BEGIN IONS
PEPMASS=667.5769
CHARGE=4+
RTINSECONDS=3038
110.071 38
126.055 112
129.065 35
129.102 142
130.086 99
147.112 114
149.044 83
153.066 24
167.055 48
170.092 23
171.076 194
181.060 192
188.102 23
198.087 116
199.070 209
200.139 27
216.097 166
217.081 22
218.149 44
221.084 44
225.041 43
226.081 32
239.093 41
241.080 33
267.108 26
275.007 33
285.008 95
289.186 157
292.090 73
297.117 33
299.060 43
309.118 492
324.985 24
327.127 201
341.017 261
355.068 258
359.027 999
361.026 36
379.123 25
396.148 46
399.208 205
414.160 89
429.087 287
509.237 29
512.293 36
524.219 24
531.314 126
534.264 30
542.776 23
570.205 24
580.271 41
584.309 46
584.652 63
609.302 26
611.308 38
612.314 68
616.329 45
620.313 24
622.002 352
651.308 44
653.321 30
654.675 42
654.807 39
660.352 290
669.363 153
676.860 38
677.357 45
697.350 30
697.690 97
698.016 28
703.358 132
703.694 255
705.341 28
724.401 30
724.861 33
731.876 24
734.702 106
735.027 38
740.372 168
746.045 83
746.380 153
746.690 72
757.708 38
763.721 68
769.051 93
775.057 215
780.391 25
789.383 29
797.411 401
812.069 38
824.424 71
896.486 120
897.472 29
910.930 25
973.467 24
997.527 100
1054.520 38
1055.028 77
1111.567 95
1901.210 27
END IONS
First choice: ESQSQEDLRNQLQNTVHELEAAK [secure]
Modified residues: none
Mass error: -4.2 ppm
Protein match: Coiled-coil domain-containing protein 158 (CCDC158, Q5M9N0)
Location: 136-158
Protein's organism: Homo sapiens
Measured neutral mass: 2666.278 Da
Order taken from the database: E1-S2, E6-D7, R9-Q11, L19-E20
Identified fragments:
  110.071 imm(H)
  129.102 y1-H2O
  130.086 y1-NH3
  147.112 y1
  199.070 b2-H2O
  200.139 y2-H2O
  217.081 b2
  218.149 y2
  289.186 y3
  327.127 b3-H2O
  399.208 y7²⁺
  414.160 b4-H2O
  509.237 int. HELE
  512.293 int. LRNQ
  531.314 y5
  584.309 y15³⁺
  611.308 y11-H2O²⁺
  620.313 y11²⁺
  622.002 y16³⁺
  660.352 y6
  676.860 y12²⁺
  677.357 y12²⁺ 13C
  703.358 y18³⁺
  703.694 y18³⁺ 13C
  731.876 y13-H2O²⁺
  746.045 y19³⁺
  746.380 y19³⁺ 13C
  775.057 y20³⁺
  780.391 y7-NH3
  797.411 y7
  896.486 y8
  997.527 y9
  1111.567 y10

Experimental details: The sample was obtained from Homo sapiens. Digestion of the proteins employed trypsin. These are HCD spectra.